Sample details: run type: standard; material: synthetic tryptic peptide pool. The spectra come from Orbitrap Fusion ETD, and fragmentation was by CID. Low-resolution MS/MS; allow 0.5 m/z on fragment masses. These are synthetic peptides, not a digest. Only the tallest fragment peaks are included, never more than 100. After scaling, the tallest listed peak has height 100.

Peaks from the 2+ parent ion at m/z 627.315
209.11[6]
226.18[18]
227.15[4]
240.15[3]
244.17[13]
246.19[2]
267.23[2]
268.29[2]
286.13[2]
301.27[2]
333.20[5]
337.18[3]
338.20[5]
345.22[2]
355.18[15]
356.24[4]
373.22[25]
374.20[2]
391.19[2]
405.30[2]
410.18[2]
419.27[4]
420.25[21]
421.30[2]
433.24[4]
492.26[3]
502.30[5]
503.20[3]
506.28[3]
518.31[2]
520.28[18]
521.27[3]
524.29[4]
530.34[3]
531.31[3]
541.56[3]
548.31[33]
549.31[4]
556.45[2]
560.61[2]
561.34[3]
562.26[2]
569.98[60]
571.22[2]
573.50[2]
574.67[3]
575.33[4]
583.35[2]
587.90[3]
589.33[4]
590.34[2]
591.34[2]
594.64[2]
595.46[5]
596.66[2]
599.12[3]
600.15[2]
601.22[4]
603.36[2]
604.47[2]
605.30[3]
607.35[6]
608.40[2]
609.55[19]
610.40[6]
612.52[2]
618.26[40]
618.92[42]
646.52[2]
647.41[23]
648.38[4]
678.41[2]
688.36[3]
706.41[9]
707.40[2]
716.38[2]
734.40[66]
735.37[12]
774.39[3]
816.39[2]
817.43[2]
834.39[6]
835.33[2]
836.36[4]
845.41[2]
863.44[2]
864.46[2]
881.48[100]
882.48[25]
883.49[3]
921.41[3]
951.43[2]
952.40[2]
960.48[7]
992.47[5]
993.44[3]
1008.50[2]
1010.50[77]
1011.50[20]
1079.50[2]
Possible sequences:
* DKEFSVQSSAR (prob. 99%)
Modifications: none
Formula: C52H84N16O20
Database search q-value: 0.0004
Precursor neutral mass: 1252.615 Da
Fragment assignments:
226.18  b2-18
244.17  b2
246.19  y2
333.20  y3
345.22  a3
355.18  b3-18
373.22  b3
374.20  b3 M+1
420.25  y4
421.30  y4 M+1
492.26  a4
502.30  b4-18
520.28  b4
521.27  b4 M+1
530.34  y5-18
548.31  y5
549.31  y5 M+1
569.98  y10(2+)
589.33  b5-18
607.35  b5
608.40  b5 M+1
618.26  prec-18(2+)
647.41  y6
648.38  y6 M+1
688.36  b6-18
706.41  b6
707.40  b6 M+1
716.38  y7-18
734.40  y7
735.37  y7 M+1
816.39  b7-18
834.39  b7
835.33  b7 M+1
881.48  y8
882.48  y8 M+1
921.41  b8
992.47  y9-18
1008.50  b9
1010.50  y9
1011.50  y9 M+1
1079.50  b10